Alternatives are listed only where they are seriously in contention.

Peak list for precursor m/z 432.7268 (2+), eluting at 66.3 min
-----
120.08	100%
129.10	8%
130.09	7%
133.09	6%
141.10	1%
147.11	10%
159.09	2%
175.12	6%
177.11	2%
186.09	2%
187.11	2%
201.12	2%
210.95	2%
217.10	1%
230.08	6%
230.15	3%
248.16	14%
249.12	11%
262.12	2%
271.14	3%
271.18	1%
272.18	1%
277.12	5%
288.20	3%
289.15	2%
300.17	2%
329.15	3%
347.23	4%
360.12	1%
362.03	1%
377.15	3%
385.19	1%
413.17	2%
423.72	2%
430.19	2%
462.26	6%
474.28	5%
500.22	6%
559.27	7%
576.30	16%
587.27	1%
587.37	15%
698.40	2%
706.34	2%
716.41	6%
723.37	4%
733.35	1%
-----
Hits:
  [Formyl]-IFNDVTK, 0.85
Calculated monoisotopic mass: 863.4389 Da
Mass error: +0.2 ppm
Share of listed intensity explained: 72%
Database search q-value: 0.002
Protein match: ATP synthase CF0 subunit B (atpF, A0A6B7IIW8)
Precursor neutral mass: 863.439 Da
Fragment assignments: 120.08 = imm. F, 576.30 = y5+, 248.16 = y2+, 147.11 = y1+, 129.10 = y1-H2O+, 559.27 = y5-NH3+, 130.09 = y1-NH3+, 500.22 = b4-H2O+, 230.08 = internal ND, 462.26 = y4+, 347.23 = y3+, 723.37 = y6+, 329.15 = internal NDV, 271.14 = b2-H2O+, 377.15 = internal FND, 230.15 = y2-H2O+, 423.72 = precursor-H2O++, 201.12 = internal VT, 262.12 = internal FN, 289.15 = b2+, 430.19 = internal NDVT, 706.34 = y6-NH3+, 385.19 = b3-H2O+

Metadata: Conditions of this sample: organism: Undaria pinnatifida; medium: Provasoli enriched seawater; extract: acid-extracted histones, in-gel trypsin digest; method: Orbitrap Astral, data-dependent acquisition. The enzyme used for digestion was trypsin. Fragmentation | HCD.